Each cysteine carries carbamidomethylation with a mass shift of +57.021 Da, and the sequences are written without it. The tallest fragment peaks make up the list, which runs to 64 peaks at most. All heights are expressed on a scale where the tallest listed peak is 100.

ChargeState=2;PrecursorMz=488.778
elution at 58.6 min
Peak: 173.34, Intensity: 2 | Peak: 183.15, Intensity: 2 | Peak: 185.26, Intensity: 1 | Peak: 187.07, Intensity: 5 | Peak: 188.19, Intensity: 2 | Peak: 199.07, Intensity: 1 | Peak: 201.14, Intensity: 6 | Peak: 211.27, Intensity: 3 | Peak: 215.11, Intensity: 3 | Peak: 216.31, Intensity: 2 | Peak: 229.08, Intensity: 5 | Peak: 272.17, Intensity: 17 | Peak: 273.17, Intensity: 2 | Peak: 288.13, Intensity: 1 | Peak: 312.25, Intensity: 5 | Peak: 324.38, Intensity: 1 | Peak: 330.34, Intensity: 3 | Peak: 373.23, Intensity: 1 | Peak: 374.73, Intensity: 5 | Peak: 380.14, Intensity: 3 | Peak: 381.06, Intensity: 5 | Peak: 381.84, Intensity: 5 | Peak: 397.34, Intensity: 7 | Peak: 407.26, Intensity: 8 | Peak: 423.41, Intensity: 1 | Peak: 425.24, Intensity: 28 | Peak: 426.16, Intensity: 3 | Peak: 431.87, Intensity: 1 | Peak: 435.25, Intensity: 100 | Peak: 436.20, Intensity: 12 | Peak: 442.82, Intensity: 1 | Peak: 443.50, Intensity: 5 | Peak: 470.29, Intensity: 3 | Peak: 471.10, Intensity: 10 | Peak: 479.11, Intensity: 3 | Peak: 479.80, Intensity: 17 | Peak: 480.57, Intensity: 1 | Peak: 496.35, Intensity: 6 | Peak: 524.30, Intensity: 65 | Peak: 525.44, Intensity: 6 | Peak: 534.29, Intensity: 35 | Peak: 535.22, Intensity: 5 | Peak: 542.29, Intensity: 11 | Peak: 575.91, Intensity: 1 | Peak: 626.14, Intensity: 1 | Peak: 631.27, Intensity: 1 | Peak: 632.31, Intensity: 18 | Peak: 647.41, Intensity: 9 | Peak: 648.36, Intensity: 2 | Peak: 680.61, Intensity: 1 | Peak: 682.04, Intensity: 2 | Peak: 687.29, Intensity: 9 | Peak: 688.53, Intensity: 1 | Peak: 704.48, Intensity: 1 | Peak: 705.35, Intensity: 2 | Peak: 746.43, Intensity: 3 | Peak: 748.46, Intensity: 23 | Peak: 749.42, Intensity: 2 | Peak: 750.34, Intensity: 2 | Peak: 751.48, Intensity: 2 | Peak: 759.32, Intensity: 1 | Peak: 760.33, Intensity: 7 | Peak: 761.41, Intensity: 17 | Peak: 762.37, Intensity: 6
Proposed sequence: EVTLVYPR, firm, 99%
Modifications: none | Share of listed intensity explained: 70% | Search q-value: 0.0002 | Protein: Regulator of nucleoside diphosphate kinase (rnk, Q1D5H4) | Location: 74-81 | Species: Myxococcus xanthus | Precursor neutral mass: 975.541 Da | Residues whose order the peaks leave open: E1-V2, P7-R8
Ions assigned: 201.14 [a2], 229.08 [b2], 272.17 [y2], 312.25 [b3-18], 374.73 [y6(2+)], 425.24 [b4-18], 426.16 [b4-18 13C], 435.25 [y3], 436.20 [y3 13C], 479.80 [p-18(2+)], 524.30 [b5-18], 525.44 [b5-18 13C], 534.29 [y4], 535.22 [y4 13C], 542.29 [b5], 647.41 [y5], 648.36 [y5 13C], 687.29 [b6-18], 705.35 [b6], 748.46 [y6], 749.42 [y6 13C]

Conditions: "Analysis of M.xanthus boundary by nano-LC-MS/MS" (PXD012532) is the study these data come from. The origin of the sample is Myxococcus xanthus DK 1622. Conditions of this sample: strain: DK1622; material: colony cells from interaction zone; medium: CTT agar (1.5%); pairing: wild type with wild type (non-boundary); genotype: wild type. The digest was prepared with trypsin. The fragmentation method was CID, and the measurements were made on LTQ Orbitrap Velos. MS2 resolution: low (0.5 m/z tolerance).